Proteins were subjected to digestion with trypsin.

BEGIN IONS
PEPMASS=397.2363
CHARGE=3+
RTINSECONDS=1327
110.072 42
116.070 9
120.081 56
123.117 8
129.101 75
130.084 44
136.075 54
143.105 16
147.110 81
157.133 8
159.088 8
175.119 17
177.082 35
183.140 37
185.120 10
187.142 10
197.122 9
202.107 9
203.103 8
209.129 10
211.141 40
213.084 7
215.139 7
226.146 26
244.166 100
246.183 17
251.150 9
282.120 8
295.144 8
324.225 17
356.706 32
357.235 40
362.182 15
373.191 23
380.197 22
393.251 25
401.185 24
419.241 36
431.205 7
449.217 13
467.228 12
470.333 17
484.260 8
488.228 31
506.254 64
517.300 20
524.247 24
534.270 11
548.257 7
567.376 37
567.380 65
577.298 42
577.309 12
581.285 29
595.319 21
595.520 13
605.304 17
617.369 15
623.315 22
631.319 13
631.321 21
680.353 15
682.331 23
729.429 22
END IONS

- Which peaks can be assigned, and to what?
  110.072 = imm(H); 129.101 = y1-18; 130.084 = y1-17; 147.110 = y1; 215.139 = a2; 244.166 = y2; 282.120 = internal HSG; 362.182 = b3-18; 380.197 = b3; 449.217 = b4-18; 467.228 = b4; 470.333 = y4; 524.247 = b5; 567.380 = y5; 595.319 = a6; 605.304 = b6-18; 623.315 = b6

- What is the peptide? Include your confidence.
  ELHSGVPLLPK
Posterior probability: 99%